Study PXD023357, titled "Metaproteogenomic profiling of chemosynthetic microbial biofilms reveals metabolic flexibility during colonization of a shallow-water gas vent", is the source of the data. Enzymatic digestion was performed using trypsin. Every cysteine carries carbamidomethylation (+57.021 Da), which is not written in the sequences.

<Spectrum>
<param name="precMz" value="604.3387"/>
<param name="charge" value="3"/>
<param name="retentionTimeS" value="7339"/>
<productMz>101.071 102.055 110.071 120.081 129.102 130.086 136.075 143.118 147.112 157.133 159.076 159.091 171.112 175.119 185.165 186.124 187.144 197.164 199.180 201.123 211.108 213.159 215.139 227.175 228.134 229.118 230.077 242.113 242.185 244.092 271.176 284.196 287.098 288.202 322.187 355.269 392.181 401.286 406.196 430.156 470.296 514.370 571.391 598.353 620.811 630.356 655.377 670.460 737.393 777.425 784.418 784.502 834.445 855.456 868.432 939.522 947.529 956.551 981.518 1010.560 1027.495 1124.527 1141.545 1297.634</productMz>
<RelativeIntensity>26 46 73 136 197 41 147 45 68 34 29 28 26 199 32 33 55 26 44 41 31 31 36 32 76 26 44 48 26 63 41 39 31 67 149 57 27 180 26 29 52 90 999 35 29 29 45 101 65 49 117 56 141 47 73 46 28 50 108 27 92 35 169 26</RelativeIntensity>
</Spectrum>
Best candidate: KLLDQGEAGDNVGILLR (likely); else KLLDQGEAGDNVGLLLR (unlikely)
Mass alone cannot separate the I and L versions.
Ion assignments for the leading candidate: 101.071 immonium Q, 102.055 immonium E, 143.118 internal GI-CO, 171.112 internal GI, 175.119 y1, 199.180 internal LL-CO, 201.123 internal LD-CO, 227.175 internal LL, 229.118 internal LD, 230.077 internal DN, 242.185 b2, 244.092 internal DQ, 271.176 y2-NH3, 284.196 internal GIL, 287.098 internal GDN, 288.202 y2, 355.269 b3, 401.286 y3, 430.156 internal DQGE, 470.296 b4, 514.370 y4, 571.391 y5, 598.353 b5, 620.811 b12++, 655.377 b6, 670.460 y6, 784.418 b7, 784.502 y7, 855.456 b8, 939.522 y9-NH3, 956.551 y9, 1010.560 y10-NH3, 1027.495 b10, 1124.527 b11-NH3, 1141.545 b11, 1297.634 b13
Further peaks fit a co-eluting peptide: ASTLGFVDQLR (2+), giving 159.076 b2, 630.356 y5, 777.425 y6, 834.445 y7, 947.529 y8